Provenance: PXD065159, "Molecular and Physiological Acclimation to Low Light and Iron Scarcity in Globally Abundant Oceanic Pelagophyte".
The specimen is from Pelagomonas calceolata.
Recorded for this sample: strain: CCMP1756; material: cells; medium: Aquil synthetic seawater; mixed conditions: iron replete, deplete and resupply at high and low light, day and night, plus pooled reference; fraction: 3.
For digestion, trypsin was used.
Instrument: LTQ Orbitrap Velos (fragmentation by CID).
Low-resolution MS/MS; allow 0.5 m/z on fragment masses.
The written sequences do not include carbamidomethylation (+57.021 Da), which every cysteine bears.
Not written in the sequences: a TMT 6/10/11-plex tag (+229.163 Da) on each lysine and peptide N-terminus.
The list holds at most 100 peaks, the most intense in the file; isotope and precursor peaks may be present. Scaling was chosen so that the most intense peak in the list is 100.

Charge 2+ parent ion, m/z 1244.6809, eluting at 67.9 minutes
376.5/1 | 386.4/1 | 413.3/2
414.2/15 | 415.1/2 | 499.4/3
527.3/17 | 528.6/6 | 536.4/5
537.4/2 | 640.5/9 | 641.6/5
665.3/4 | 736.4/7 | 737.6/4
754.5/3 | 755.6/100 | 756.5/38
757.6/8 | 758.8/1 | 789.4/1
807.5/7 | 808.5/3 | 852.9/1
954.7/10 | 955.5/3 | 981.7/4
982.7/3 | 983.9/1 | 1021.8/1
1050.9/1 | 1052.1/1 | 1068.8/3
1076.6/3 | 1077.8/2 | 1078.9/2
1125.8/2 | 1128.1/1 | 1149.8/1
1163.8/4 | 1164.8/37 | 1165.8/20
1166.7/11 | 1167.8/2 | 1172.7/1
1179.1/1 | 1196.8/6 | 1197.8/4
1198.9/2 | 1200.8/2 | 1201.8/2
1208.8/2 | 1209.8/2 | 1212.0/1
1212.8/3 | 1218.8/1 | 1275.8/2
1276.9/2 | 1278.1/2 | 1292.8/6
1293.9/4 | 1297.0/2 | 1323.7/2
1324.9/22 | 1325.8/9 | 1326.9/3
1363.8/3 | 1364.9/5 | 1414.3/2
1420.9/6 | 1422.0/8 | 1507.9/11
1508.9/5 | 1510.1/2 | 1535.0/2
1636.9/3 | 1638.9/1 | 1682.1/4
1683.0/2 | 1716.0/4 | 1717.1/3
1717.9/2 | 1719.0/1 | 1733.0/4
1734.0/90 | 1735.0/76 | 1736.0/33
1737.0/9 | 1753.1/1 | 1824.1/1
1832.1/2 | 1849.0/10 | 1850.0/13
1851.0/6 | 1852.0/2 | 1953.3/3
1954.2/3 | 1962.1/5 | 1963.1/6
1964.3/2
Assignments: y1 at 376.5, b2 at 414.2, b2 iso1 at 415.1, a3 at 499.4, b3 at 527.3, y2 at 536.4, y2 iso1 at 537.4, b4 at 640.5, b4 iso1 at 641.6, y3 at 665.3, y4 at 736.4, y12²⁺ at 754.5, b5 at 755.6, b5 iso1 at 756.5, y5 at 807.5, y5 iso1 at 808.5, y6 at 954.7, y6 iso1 at 955.5, b8 at 1068.8, b9 at 1125.8, y8 at 1164.8, y8 iso1 at 1165.8, b10 at 1196.8, b10 iso1 at 1197.8, y9-NH3 at 1275.8, y9 at 1292.8, y9 iso1 at 1293.9, b11 at 1324.9, b11 iso1 at 1325.8, y10 at 1363.8, y11 at 1420.9, b12 at 1422.0, y12 at 1507.9, y12 iso1 at 1508.9, b13 at 1535.0, y13 at 1636.9, b14 at 1682.1, b14 iso1 at 1683.0, y14-H2O at 1716.0, y14-H2O iso1 at 1717.1, y14 at 1734.0, y14 iso1 at 1735.0, b15 at 1753.1, b16 at 1824.1, y15-NH3 at 1832.1, y15 at 1849.0, y15 iso1 at 1850.0, b17 at 1953.3, b17 iso1 at 1954.2, y16 at 1962.1, y16 iso1 at 1963.1
Likeliest peptide: LAIIDPESGAQPLFAAECK
Conf.: 99%
PTMs: only the fixed ones; Formula: C106[13C]8H184N24[15N]2O33S; Theoretical neutral mass: 2487.3449 Da; Mass error: +0.9 ppm; Intensity explained: 79%; Cleavages seen: 17 of 18; Measured neutral mass: 2487.347 Da